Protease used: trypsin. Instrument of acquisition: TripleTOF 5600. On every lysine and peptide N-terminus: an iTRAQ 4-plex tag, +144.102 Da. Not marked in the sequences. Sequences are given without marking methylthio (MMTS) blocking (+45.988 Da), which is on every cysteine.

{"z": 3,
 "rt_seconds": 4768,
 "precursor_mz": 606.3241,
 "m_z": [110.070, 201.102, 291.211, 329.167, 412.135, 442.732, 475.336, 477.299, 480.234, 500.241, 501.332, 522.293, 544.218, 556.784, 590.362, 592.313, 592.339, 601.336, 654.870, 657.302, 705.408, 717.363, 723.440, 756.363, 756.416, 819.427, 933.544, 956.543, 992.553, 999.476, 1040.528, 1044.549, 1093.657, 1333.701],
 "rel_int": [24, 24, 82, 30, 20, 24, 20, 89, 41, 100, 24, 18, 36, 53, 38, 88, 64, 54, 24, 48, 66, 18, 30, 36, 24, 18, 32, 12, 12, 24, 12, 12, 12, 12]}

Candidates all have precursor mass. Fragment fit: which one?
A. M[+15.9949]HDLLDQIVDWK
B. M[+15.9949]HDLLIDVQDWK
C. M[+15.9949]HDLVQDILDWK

Select C (M[+15.9949]HDLVQDILDWK). b and y ions matched in the spectrum: 5 for A, 5 for B and 10 for C.

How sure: high
Peak assignments:
110.070: imm. H
291.211: y(1)
329.167: b(4)^2+
442.732: b(6)^2+
477.299: y(2)
480.234: b(3)-CH4SO
500.241: b(7)^2+
522.293: y(7)-H2O^2+
556.784: b(8)^2+
592.313: y(3)
657.302: b(4)
705.408: y(4)
999.476: b(7)
1044.549: y(7)-NH3